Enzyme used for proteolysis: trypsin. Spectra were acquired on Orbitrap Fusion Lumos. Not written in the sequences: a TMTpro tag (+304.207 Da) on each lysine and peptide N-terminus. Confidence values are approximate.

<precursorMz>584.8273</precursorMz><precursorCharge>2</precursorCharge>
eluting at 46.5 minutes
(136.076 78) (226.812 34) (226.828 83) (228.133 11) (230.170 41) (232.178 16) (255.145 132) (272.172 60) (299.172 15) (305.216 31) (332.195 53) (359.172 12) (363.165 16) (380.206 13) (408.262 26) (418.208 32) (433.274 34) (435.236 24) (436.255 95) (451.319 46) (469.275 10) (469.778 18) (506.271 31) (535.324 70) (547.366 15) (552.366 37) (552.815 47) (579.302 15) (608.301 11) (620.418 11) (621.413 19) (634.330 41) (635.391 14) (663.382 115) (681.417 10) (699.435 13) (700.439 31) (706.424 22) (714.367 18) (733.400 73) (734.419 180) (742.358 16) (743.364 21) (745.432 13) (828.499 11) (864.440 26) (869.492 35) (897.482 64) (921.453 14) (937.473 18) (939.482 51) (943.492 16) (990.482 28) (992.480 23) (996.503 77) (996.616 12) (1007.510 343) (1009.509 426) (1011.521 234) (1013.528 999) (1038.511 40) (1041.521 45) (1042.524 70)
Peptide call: MVQAYPR
Chance of being right: 0.99
Other contenders: none
Modified residues: only the fixed ones; Chemical formula: C46[13C]7H86N12[15N]2O13S; Share of listed intensity explained: 27%; Bond coverage: 5 of 6; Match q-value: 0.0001; Order not shown by the fragments: P6-R7
Fragment ions: 734.419 -> b4, 255.145 -> y2-NH3, 663.382 -> b3, 436.255 -> b1, 136.076 -> Imm-Y, 733.400 -> y6, 535.324 -> b2, 897.482 -> b5, 272.172 -> y2, 634.330 -> y5, 869.492 -> a5, 418.208 -> y3-NH3, 506.271 -> y4, 305.216 -> tag ion, 408.262 -> a1, 435.236 -> y3, 706.424 -> a4, 363.165 -> int. QAY, 299.172 -> int. VQA, 635.391 -> a3